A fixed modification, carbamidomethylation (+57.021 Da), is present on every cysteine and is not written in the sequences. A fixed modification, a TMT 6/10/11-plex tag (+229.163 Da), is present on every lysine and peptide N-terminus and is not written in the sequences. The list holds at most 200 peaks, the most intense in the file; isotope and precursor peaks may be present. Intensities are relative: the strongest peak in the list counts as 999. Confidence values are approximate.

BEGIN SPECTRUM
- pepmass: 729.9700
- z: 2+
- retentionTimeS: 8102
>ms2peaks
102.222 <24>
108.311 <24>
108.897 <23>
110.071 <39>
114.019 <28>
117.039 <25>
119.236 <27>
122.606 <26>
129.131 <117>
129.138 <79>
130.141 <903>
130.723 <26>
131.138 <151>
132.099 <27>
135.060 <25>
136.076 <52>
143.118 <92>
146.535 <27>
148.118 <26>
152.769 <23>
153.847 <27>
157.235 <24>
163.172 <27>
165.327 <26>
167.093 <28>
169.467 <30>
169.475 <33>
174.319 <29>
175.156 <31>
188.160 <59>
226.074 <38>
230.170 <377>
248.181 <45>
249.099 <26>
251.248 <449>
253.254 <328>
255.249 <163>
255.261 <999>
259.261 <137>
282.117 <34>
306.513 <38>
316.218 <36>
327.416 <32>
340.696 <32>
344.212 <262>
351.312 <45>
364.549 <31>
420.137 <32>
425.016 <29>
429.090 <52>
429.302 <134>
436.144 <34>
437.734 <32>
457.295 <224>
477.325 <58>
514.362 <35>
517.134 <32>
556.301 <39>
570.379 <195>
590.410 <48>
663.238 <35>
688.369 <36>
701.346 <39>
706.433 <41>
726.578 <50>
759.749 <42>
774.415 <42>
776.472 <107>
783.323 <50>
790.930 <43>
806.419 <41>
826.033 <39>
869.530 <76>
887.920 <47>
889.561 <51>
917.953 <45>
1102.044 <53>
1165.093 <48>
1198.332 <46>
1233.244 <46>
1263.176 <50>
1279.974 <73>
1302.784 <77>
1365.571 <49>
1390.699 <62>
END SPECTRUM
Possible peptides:
  NLILGEITK, probability 0.98
Theoretical neutral mass: 1457.9223 Da
Mass error: +2.1 ppm
Taxon: Mytilus galloprovincialis
Measured neutral mass: 1457.925 Da
Order not fixed by the main ion series: G5-E6, T8-K9
Fragment annotation:
ion	m/z
tag reporter	129.131
tag reporter	129.138
tag reporter	130.141
tag reporter	131.138
cleaved tag	230.170
a1	316.218
b1	344.212
a2	429.302
b2	457.295
y2	477.325
b3	570.379
y3	590.410
y5	776.472
b6	869.530
y6	889.561

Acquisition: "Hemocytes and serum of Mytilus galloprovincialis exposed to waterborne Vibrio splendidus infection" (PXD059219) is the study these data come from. The specimen is from Mytilus galloprovincialis. Sample details: run type: fraction series; material: hemocytes; tmt mix: 5 control and 5 Vibrio splendidus infected pools; fraction: high pH fraction 7. Proteins were cut into peptides with trypsin. Analysis was carried out on LTQ Orbitrap Elite.